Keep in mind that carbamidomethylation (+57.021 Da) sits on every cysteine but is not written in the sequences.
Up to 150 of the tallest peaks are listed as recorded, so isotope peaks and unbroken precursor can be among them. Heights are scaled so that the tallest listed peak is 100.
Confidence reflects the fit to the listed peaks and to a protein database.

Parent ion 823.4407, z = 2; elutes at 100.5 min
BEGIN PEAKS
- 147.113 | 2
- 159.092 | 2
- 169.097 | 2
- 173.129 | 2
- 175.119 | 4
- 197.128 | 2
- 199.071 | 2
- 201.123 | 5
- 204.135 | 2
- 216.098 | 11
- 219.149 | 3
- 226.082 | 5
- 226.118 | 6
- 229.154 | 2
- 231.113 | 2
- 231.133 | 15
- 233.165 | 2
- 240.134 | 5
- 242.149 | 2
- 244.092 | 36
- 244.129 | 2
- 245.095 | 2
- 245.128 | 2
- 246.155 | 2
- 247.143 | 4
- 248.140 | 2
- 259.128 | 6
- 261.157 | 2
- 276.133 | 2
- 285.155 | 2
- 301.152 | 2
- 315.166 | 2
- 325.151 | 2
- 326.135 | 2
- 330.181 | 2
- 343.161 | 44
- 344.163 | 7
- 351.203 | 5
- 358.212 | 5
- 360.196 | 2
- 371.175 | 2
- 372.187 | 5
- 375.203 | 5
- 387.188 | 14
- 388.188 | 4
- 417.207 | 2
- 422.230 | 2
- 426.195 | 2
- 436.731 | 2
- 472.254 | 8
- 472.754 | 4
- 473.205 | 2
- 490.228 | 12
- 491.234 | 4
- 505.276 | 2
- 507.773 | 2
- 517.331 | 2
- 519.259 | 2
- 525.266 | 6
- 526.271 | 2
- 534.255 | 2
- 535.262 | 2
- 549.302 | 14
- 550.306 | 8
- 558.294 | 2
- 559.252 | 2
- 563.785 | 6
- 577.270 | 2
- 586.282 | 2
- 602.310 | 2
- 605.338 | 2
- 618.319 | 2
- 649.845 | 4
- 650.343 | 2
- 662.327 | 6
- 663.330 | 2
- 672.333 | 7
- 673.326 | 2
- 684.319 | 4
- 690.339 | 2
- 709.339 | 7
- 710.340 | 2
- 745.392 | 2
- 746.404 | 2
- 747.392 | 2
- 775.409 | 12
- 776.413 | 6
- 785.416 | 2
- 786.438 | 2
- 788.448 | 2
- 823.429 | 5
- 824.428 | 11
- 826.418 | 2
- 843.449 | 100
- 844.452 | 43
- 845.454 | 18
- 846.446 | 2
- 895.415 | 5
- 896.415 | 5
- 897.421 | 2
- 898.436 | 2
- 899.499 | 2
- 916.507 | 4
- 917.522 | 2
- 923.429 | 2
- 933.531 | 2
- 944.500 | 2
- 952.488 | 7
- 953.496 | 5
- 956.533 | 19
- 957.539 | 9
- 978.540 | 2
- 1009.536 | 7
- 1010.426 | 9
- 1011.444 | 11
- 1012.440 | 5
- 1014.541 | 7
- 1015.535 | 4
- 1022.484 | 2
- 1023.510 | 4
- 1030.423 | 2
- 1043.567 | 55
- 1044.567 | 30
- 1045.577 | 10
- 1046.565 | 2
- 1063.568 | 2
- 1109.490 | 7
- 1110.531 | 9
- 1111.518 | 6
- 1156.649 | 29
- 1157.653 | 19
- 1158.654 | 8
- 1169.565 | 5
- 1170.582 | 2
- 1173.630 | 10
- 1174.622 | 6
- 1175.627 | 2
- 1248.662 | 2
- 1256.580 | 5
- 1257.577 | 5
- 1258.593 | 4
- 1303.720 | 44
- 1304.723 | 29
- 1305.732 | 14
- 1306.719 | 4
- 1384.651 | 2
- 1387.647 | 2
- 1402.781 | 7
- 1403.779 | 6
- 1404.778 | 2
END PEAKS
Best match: NEVFLSLPCILNAR
Confidence: 99%
PTMs: only the fixed ones | Source protein: L-lactate dehydrogenase B chain (LDHB, P07195) | Residues: 286-299 | Protein's organism: Homo sapiens | Precursor neutral mass: 1644.867 Da | Stretches of unproven order: N1-E2, C9-L11
Fragment ions: 173.129 (int(LS-CO)) | 175.119 (y1) | 201.123 (int(LS)) | 216.098 (a2) | 219.149 (int(VF-CO)) | 226.082 (b2-H2O) | 244.092 (b2) | 245.095 (b2 isotope) | 246.155 (y2) | 247.143 (int(VF)) | 315.166 (a3) | 325.151 (b3-H2O) | 326.135 (b3-NH3) | 343.161 (b3) | 344.163 (b3 isotope) | 360.196 (y3) | 371.175 (int(LPC)) | 422.230 (y7++) | 473.205 (b4-NH3) | 490.228 (b4) | 491.234 (b4 isotope) | 586.282 (b5-NH3) | 672.333 (b6-H2O) | 690.339 (b6) | 746.404 (y6) | 785.416 (b7-H2O) | 826.418 (y7-NH3) | 843.449 (y7) | 844.452 (y7 isotope) | 845.454 (y7 2nd isotope) | 956.533 (y8) | 957.539 (y8 isotope) | 1043.567 (y9) | 1044.567 (y9 isotope) | 1045.577 (y9 2nd isotope) | 1156.649 (y10) | 1157.653 (y10 isotope) | 1158.654 (y10 2nd isotope) | 1303.720 (y11) | 1304.723 (y11 isotope) | 1305.732 (y11 2nd isotope) | 1402.781 (y12) | 1403.779 (y12 isotope) | 1404.778 (y12 2nd isotope)

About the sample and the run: Sampled organism(s): Homo sapiens. Experimental condition: strain: NB4; material: cells; medium: RPMI-1640; method: label-free nanoLC-MS/MS, Q Exactive, Top10 HCD. Peptide fragmentation: HCD.